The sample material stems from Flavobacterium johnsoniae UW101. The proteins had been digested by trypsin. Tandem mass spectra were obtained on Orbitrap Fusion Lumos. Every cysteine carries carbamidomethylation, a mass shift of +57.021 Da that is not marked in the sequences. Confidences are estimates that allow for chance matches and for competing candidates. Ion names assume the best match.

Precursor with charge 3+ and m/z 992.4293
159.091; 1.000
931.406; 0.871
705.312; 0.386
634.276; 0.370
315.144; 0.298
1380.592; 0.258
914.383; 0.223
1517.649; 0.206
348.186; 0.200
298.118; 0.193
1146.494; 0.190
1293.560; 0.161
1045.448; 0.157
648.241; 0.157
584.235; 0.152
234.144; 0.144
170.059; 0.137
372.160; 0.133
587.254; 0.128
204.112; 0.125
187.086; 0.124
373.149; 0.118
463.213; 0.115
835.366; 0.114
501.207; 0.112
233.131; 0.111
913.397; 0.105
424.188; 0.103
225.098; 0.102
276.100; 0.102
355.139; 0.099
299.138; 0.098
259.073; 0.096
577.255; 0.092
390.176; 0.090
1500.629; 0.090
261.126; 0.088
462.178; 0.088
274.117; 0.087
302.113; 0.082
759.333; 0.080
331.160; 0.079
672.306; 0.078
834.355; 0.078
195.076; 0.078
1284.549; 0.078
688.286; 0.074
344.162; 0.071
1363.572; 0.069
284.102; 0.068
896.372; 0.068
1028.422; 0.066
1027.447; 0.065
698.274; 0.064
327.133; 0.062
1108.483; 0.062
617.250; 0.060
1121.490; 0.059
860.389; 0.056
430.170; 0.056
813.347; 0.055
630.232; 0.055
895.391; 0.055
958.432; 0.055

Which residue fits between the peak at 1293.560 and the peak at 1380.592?
The separation is 87.032, consistent with serine (S) at residue mass 87.032.

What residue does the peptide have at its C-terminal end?
K, that is, lysine.

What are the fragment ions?
234.14 y2 +SK, 348.19 y3 +N, 463.21 y4 +D, 577.26 y5 +N, 634.28 y6 +G, 705.31 y7 +A, 834.36 y8 +E, 931.41 y9 +P, 1045.45 y10 +N, 1146.49 y11 +T, 1293.56 y12 +F, 1380.59 y13 +S, 1517.65 y14 +H, 759.33 y14(2+), 373.15 b3 +ADW, 501.21 b4 +Q, 648.24 b5 +M(ox), 331.16 y3-NH3, 617.25 y6-NH3, 688.29 y7-NH3, 913.40 y9-H2O, 914.38 y9-NH3, 1027.45 y10-H2O, 1028.42 y10-NH3, 1363.57 y13-NH3, 1500.63 y14-NH3, 355.14 b3-H2O, 630.23 b5-H2O, 860.39 b7-CH4SO, 225.10 internal HS, 233.13 internal M(ox)I-CO, 261.13 internal M(ox)I, 274.12 internal DW-CO, 276.10 internal QM(ox), 299.14 internal YY-CO, 302.11 internal DW, 315.14 internal WQ, 327.13 internal YY, 424.19 internal M(ox)IY, 430.17 internal DWQ, 462.18 internal WQM(ox), 587.25 internal M(ox)IYY, 159.09 imm(W)

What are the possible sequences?
ADWQM(ox)IYYANSVHSFTNPEAGNDNSK, 99%

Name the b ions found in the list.
b3, b4 and b5.